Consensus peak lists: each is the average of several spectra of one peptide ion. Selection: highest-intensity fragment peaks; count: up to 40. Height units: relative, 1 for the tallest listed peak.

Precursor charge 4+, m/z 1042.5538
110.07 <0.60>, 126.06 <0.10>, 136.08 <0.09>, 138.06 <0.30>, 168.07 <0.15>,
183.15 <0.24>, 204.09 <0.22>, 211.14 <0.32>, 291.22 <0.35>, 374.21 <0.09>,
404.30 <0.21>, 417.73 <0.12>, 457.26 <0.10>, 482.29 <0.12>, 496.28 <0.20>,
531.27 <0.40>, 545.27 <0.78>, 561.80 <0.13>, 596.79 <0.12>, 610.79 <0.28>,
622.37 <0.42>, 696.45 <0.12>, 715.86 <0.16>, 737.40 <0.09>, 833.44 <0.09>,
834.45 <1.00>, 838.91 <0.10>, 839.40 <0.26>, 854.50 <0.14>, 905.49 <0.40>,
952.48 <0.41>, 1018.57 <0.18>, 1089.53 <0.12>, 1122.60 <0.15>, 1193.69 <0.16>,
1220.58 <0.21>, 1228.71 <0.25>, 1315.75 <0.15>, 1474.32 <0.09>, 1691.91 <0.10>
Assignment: (+144.10)-RSS(+79.97)QGVLHMPLYTSPIVK(+144.10)NPFMSPLLAPDSMLK(+144.10)
Estimated confidence: 0.55
Also possible: (+144.10)-RS(+79.97)SQGVLHMPLYTSPIVK(+144.10)NPFMSPLLAPDSMLK(+144.10), probability 0.45
Positional isomers that this scan does not fully resolve.
Protein match: Hormone-sensitive lipase (Lipe, P54310) | Residues: 649-681
Annotated peaks for the first candidate:
ion	m/z
Imm-H	110.07
Imm-Y	136.08
PL-CO internal	183.15
PL internal	211.14
y1	291.22
PLY internal	374.21
y2	404.30
y6++	417.73
b3-H3PO4	457.26
b8-H3PO4++	496.28
b8++	545.27
b9-H3PO4++	561.80
b9++	610.79
y4	622.37
PIVK(+144.10)N internal	696.45
b11++	715.86
y5	737.40
y6	834.45
b13-H2O++	838.91
b6	839.40
b7-H3PO4	854.50
y7	905.49
b7	952.48
y8	1018.57
b8	1089.53
b9-H3PO4	1122.60
y19++	1193.69
b9	1220.58
y10	1228.71
y11	1315.75
y24++	1474.32

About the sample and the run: Material from Mus musculus was analysed. Which fragmentation method? HCD.